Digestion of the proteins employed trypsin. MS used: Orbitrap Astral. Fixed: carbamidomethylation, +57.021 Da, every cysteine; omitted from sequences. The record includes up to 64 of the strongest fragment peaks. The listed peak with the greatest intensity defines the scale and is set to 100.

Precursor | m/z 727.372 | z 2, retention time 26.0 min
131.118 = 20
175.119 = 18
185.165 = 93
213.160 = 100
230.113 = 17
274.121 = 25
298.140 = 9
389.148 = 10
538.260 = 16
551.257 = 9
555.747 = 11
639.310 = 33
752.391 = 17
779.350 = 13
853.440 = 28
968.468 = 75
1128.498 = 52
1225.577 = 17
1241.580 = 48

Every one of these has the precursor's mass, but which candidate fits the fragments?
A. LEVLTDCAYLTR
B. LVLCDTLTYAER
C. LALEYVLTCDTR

Best fit: B

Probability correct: 0.99
Matched peaks:
ion	m/z
y1	175.119
a2	185.165
b2	213.160
internal LC	274.121
internal LCD	389.148
y4	538.260
y9-H2O²⁺	555.747
y5	639.310
y6	752.391
y7	853.440
y8	968.468
y9	1128.498
y10	1241.580